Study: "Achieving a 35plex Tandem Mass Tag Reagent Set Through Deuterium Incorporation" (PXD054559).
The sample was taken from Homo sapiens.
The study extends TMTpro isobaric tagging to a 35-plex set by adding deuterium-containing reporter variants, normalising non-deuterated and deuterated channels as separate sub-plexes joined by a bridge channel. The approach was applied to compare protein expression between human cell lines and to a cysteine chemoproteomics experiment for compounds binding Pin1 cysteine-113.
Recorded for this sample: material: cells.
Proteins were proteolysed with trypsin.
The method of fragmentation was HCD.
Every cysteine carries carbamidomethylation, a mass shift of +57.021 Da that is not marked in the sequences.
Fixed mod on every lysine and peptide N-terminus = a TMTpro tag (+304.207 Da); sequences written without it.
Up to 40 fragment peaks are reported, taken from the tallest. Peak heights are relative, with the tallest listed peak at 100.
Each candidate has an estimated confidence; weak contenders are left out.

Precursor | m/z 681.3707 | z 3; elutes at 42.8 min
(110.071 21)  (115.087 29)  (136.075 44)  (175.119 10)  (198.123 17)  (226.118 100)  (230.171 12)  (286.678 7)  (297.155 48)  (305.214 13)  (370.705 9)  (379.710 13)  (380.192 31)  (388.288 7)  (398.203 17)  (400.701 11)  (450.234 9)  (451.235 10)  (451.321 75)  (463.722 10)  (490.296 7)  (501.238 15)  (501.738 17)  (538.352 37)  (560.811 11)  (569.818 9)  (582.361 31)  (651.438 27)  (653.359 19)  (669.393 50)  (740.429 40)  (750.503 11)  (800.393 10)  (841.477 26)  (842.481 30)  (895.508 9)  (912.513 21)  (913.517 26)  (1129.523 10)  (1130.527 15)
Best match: QGYM[Oxidation]SGGAGYVLSK
Estimated probability: 99%
Mass error: +5.0 ppm
Explained intensity: 28%
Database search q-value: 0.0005
Source protein: Glycoprotein-N-acetylgalactosamine 3-beta-galactosyltransferase 1 (C1GALT1, Q9NS00)
Position in protein: 204-217
Observed mass: 2041.090 Da
Stretches of unproven order: Q1-G2, S5-G9
Annotated peaks:
* 451.32 = y1
* 538.35 = y2
* 651.44 = y3
* 750.50 = y4
* 490.30 = b2
* 653.36 = b3
* 800.39 = b4
* 1129.52 = b9
* 136.08 = Y immonium
* 305.21 = whole tag